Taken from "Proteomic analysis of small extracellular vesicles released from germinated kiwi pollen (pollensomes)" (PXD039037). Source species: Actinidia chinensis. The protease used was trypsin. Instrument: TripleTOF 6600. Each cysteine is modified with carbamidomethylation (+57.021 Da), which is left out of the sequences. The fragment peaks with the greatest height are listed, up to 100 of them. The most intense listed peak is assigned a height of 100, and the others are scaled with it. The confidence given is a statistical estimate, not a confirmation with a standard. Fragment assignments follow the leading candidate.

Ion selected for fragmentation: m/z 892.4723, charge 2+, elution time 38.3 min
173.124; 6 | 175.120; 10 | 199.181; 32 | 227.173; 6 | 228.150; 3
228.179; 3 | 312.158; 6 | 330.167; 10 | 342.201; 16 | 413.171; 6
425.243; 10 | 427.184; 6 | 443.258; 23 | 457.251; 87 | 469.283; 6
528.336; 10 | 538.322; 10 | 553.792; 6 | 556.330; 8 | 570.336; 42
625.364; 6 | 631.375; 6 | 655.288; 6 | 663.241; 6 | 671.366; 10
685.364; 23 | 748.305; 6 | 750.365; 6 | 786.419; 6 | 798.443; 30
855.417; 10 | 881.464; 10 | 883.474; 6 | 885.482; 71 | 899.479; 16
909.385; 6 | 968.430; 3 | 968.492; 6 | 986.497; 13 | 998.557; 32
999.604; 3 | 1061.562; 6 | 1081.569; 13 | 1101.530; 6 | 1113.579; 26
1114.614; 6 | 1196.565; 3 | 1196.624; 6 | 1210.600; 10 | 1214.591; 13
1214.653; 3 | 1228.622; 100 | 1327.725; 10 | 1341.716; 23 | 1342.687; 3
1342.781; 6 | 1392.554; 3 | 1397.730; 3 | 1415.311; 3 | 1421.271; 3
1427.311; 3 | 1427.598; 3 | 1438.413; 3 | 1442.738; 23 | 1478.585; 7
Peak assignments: 175.120: y1 +R, 457.251: y4 +PNA, 570.336: y5 +I, 685.364: y6 +D, 798.443: y7 +L, 885.482: y8 +S, 998.557: y9 +L, 1113.579: y10 +D, 1228.622: y11 +D, 1341.716: y12 +I, 1442.738: y13 +T, 227.173: b2 +II, 342.201: b3 +D, 443.258: b4 +T, 556.330: b5 +I, 671.366: b6 +D, 899.479: b8 +DL, 986.497: b9 +S, 1214.591: b11 +LD, 1327.725: b12 +I, 1210.600: y11-18, 425.243: b4-18, 538.322: b5-18, 881.464: b8-18, 968.492: b9-18, 1081.569: b10-18, 1196.624: b11-18, 199.181: a2, 528.336: a5, 883.474: precursor-18^2, 312.158: int. IDT-18, 330.167: int. IDT
Proposed sequence: IIDTIDDLSLDIPNAR
Posterior probability: 99%
Mods: none
Calculated monoisotopic mass: 1782.9363 Da
Error: -3.5 ppm
Intensity explained: 81%
Bonds covered: 12 of 15
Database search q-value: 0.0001
Protein match: Programmed cell death protein (CEY00_Acc23993, A0A2R6Q0T9)
Residues: 382-397
Species: Actinidia chinensis
Precursor neutral mass: 1782.930 Da
Residues whose order the peaks leave open: P13-A15